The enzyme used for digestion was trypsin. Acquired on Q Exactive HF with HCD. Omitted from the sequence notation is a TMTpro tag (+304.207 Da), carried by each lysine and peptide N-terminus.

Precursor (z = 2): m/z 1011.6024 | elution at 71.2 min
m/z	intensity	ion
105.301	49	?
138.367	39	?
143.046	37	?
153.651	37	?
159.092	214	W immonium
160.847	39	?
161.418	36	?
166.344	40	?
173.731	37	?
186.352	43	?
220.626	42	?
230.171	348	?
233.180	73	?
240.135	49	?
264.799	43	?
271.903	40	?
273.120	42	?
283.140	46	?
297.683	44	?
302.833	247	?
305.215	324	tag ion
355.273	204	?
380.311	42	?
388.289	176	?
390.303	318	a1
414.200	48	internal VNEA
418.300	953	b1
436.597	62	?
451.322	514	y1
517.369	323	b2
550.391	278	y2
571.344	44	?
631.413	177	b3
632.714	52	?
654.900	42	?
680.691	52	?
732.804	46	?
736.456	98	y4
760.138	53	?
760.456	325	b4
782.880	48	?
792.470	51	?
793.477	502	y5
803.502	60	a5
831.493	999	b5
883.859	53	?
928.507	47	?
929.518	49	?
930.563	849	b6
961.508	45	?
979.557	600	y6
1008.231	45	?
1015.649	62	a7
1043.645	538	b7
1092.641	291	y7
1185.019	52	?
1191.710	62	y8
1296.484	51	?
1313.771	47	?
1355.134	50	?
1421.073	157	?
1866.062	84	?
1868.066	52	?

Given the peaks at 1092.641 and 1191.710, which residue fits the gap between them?
Spacing 99.069 -> valine (V), residue mass 99.068.

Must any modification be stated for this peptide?
No, nothing to report.

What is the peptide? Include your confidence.
IVNEAVIWGGEVK - 0.99

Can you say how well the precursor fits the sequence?
Calc. m/z 1011.5976, error +4.7 ppm.

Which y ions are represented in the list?
y1, y2, y4, y5, y6, y7 and y8.

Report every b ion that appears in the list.
b1, b2, b3, b4, b5, b6 and b7.

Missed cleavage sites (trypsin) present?
None present.